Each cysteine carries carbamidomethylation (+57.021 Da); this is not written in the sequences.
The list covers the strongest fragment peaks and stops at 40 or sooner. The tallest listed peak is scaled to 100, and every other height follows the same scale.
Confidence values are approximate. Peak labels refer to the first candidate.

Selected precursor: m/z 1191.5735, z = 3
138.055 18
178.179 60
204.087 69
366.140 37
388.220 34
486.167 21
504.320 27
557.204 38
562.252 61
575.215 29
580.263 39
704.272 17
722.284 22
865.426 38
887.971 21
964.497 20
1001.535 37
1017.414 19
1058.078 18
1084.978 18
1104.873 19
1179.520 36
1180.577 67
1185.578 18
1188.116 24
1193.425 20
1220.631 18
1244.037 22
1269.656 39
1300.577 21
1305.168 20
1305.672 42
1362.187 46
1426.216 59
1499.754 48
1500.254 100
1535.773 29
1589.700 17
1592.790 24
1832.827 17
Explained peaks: {"y4": 388.220, "b4-H2O": 486.167, "b5-H2O": 557.204, "b5": 575.215, "b6-H2O": 704.272, "b6": 722.284, "y16++": 887.971, "y19++": 1001.535, "b9-H2O": 1017.414, "y20++": 1058.078, "y30+++": 1104.873, "prec-H2O+++": 1185.578, "y22++": 1188.116, "y23++": 1269.656, "y24++": 1305.168, "y24++ 13C": 1305.672, "y25++": 1362.187, "y26++": 1426.216, "y27++": 1499.754, "y27++ 13C": 1500.254, "y29++": 1592.790}
Peptide call: EMQDAFQNAYMELGGLGERVLGFCQLNLPSGK
Conf.: fairly high
Also possible: n/a
Intensity explained: 52%
Cleavages seen: 12 of 31
Observed mass: 3571.699 Da

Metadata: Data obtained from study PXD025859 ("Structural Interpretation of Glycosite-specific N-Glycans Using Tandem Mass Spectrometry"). Recorded for this sample: organism: Mus musculus; material: brain; treatment: untreated; extract: MAX glycopeptide enrichment. Proteolytic enzyme: trypsin. Acquisition: HCD on Orbitrap Fusion Lumos.